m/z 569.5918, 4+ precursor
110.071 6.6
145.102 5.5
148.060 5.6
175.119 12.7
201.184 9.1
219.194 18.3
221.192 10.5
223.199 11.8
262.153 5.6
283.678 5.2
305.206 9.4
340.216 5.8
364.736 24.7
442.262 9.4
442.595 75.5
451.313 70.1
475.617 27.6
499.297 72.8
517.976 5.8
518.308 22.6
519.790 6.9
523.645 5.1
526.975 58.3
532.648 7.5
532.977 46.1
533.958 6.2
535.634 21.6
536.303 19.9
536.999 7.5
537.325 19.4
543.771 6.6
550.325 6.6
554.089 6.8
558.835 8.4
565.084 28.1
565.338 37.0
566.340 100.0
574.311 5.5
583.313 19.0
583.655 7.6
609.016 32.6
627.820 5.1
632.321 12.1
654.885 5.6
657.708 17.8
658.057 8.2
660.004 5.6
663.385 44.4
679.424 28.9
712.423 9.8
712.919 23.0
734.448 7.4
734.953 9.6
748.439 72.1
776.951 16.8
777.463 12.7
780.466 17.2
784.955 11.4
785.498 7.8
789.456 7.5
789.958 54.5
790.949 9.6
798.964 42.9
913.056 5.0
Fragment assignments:
y1 +K(itraq8)	451.313
y2 +D	566.340
y2(2+)	283.678
y3 +L	679.424
y3(2+)	340.216
y4 +T	780.466
b6(2+)	663.385
b6(3+)	442.595
b7(2+) +V	712.919
b7(3+)	475.617
b8(2+) +A	748.439
b8(3+)	499.297
b9(2+) +T	798.964
b9(3+)	532.977
b11(3+) +LD	609.016
b9-18(2+)	789.958
p-18(4+)	565.084
p-17(4+)	565.338
Hits: {"(itraq8)-K(itraq8)RPGYDVATLDK(itraq8)": "98%"}
PTMs: an iTRAQ 8-plex tag on the N-terminus, an iTRAQ 8-plex tag on K1 and an iTRAQ 8-plex tag on K12
Elemental formula: C81[13C]21H171N26[15N]3O28
Calculated monoisotopic mass: 2274.3464 Da
Share of listed intensity explained: 60%
Backbone bonds with an ion: 6 of 11
Source protein: phosphoserine transaminase (PTTT1_LOCUS269, A0A8J9WZU8)

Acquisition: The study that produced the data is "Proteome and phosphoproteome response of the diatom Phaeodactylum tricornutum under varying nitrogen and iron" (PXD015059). Source organism: Phaeodactylum tricornutum. The sample: material: cells. For digestion, trypsin was used. Instrument | LTQ Orbitrap Velos.